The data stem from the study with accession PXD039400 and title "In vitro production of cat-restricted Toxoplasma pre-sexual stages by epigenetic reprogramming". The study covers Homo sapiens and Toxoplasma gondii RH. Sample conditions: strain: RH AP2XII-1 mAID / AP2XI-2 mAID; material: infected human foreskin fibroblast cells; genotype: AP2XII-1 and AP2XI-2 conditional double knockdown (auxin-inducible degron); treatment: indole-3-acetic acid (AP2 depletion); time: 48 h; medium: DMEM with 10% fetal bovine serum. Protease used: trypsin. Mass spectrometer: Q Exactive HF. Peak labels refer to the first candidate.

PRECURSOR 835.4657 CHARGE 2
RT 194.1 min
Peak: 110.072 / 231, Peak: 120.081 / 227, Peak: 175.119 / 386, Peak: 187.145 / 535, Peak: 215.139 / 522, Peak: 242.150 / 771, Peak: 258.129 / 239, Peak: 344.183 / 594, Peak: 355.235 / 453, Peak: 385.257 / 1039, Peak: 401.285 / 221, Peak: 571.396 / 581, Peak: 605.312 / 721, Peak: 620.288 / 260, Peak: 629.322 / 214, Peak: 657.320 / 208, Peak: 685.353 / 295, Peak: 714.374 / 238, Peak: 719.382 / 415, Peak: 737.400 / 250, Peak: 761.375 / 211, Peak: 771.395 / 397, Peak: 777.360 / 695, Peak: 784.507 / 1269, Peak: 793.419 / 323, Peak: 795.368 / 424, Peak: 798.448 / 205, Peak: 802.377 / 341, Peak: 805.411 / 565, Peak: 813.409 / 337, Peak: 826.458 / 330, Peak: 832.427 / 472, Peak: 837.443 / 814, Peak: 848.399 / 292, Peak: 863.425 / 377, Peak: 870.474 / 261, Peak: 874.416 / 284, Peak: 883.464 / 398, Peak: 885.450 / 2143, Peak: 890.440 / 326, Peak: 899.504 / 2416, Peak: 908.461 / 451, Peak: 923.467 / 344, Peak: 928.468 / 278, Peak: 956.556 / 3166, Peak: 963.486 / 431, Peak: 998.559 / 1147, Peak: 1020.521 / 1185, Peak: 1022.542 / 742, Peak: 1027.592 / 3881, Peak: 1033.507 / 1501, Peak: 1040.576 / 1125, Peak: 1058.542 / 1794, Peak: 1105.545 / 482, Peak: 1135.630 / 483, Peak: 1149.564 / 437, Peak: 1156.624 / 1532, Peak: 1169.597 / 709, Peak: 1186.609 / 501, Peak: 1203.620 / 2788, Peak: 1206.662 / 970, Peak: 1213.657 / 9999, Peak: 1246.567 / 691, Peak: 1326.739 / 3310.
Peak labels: 175.119 (y1) | 187.145 (a2) | 215.139 (b2) | 344.183 (b3) | 401.285 (y3) | 571.396 (y5) | 714.374 (b7) | 771.395 (b8) | 784.507 (y7) | 826.458 (precursor-H2O^2+) | 956.556 (y9) | 1027.592 (y10) | 1156.624 (y11) | 1213.657 (y12) | 1326.739 (y13)
Peptide candidates:
1. TLEIGEAGDNVGILLR - very strong, 99%
Mods: none
Molecular formula: C72H124N20O25
Monoisotopic mass: 1668.9046 Da
Backbone bonds with an ion: 11 of 15
Neutral mass: 1668.917 Da
Residues the ladder does not order: T1-L2, N10-V11, G12-I13